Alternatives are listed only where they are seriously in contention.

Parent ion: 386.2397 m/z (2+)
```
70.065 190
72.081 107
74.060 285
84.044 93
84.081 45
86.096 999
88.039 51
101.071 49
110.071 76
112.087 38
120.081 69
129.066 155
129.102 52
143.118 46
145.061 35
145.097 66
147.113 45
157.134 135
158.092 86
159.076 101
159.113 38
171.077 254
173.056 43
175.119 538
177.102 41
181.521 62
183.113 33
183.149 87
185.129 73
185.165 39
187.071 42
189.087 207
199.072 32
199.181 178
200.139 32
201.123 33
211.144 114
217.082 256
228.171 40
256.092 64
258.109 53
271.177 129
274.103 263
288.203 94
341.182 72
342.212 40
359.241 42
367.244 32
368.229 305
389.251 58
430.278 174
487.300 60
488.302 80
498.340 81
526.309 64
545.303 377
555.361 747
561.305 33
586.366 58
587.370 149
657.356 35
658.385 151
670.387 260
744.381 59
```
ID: LLDAALR
Assignment confidence: near certain
Other contenders: none close
Chemical formula: C34H62N10O10
Explained intensity: 35%
Labelled peaks:
```
70.065 190 unknown
72.081 107 unknown
74.060 285 unknown
84.044 93 unknown
84.081 45 unknown
86.096 999 imm(L/I)
88.039 51 imm(D)
101.071 49 unknown
110.071 76 unknown
112.087 38 imm(R-NH3)
120.081 69 unknown
129.066 155 unknown
129.102 52 unknown
143.118 46 unknown
145.061 35 unknown
145.097 66 unknown
147.113 45 unknown
157.134 135 unknown
158.092 86 y(1)-NH3+
159.076 101 unknown
159.113 38 unknown
171.077 254 unknown
173.056 43 unknown
175.119 538 y(1)+
177.102 41 unknown
181.521 62 unknown
183.113 33 unknown
183.149 87 unknown
185.129 73 unknown
185.165 39 unknown
187.071 42 unknown
189.087 207 unknown
199.072 32 unknown
199.181 178 a(2)+
200.139 32 unknown
201.123 33 unknown
211.144 114 unknown
217.082 256 unknown
228.171 40 unknown
256.092 64 unknown
258.109 53 internal DAA
271.177 129 y(2)-NH3+
274.103 263 unknown
288.203 94 y(2)+
341.182 72 unknown
342.212 40 y(3)-NH3+
359.241 42 y(3)+
367.244 32 unknown
368.229 305 unknown
389.251 58 unknown
430.278 174 y(4)+
487.300 60 unknown
488.302 80 unknown
498.340 81 unknown
526.309 64 unknown
545.303 377 y(5)+
555.361 747 unknown
561.305 33 unknown
586.366 58 unknown
587.370 149 unknown
657.356 35 unknown
658.385 151 y(6)+
670.387 260 unknown
744.381 59 unknown
```
Looks chimeric with: TDGLPLR (2+), giving b(2)+ 217.082, b(3)+ 274.103, y(4)+ 498.340, y(5)+ 555.361, y(6)+ 670.387

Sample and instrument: The biological source of the sample is Toxoplasma gondii ME49. Conditions of this sample: strain: ME49; extract: in-gel tryptic digest. The proteins had been digested by trypsin. The instrument in this experiment was Orbitrap Eclipse.